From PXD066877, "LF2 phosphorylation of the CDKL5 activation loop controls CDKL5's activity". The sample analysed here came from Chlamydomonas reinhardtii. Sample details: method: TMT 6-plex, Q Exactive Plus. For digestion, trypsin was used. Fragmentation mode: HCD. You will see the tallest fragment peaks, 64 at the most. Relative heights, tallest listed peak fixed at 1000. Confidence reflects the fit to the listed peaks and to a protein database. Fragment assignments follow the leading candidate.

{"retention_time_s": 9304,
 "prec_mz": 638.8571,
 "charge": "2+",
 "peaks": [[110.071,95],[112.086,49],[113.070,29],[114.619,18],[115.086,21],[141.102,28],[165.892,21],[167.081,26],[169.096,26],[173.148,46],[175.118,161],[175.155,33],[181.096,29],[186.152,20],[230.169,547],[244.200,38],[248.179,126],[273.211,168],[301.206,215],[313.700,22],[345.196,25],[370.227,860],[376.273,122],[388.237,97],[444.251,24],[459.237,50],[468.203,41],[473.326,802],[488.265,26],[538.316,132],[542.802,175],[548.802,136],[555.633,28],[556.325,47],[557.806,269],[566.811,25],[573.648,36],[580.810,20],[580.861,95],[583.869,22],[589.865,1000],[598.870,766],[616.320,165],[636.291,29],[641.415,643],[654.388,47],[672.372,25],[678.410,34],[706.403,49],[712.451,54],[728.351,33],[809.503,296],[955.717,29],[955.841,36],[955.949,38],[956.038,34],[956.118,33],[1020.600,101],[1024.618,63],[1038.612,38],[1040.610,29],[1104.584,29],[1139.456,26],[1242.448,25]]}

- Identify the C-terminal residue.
  Lysine [K].

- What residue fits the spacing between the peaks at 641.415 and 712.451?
  The difference is 71.036, which corresponds to alanine (A), residue mass 71.037.

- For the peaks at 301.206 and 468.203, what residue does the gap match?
  The gap amounts to 166.997; the matching residue is serine (S) with phosphorylation at residue mass 166.998.

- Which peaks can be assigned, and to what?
  y1 376.273, y2 473.326, y4 641.415, y5 712.451, y6 809.503, b1 301.206, b2 468.203, b4 636.291, b2-H3PO4 370.227, b4-H3PO4 538.316, b6-H3PO4 706.403, a1 273.211, p-H3PO4 2+ 589.865, internal-PA-CO 141.102, internal-PA 169.096, whole tag 230.169

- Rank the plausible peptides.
  (tmt)-AS(ph)PAPAPK(tmt) - 85%